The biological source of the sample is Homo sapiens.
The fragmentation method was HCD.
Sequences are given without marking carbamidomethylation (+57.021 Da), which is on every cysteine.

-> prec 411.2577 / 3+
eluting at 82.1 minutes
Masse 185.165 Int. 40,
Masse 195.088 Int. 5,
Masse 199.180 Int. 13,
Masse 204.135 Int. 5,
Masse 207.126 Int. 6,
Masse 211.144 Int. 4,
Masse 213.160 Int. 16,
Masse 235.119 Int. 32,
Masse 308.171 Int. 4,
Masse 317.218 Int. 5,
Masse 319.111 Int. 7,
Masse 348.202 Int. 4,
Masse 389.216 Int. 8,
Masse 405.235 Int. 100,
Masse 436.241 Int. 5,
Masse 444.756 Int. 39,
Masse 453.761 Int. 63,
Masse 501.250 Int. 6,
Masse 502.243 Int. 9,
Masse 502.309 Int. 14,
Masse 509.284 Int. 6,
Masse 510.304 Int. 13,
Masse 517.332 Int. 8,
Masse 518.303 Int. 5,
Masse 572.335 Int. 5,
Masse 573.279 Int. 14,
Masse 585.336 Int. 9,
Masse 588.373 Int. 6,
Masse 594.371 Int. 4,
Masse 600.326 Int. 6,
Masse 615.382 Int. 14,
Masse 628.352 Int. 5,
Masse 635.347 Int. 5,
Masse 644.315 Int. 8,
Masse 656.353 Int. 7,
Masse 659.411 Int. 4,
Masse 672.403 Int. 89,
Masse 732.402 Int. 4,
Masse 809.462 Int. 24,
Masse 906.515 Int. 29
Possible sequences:
- VLIPHGIIVDR (confident)
Chemical formula: C57H98N16O14
Error: +5.2 ppm
From protein: Phosphoribosyltransferase domain-containing protein 1 (PRTFDC1, Q9NRG1)
Location: 42-52
Organism: Homo sapiens
Residues the ladder does not order: V1-L2, V9-R11
Identified fragments:
y3 +VDR: 389.216
y5 +II: 615.382
y6 +G: 672.403
y7 +H: 809.462
y7 2+: 405.235
y8 +P: 906.515
y8 2+: 453.761
y9 2+ +I: 510.304
b2 +VL: 213.160
y8-H2O 2+: 444.756
a2: 185.165
int. HG: 195.088
int. PH-CO: 207.126
int. IP: 211.144
int. PH: 235.119
int. HGI: 308.171
int. IPH: 348.202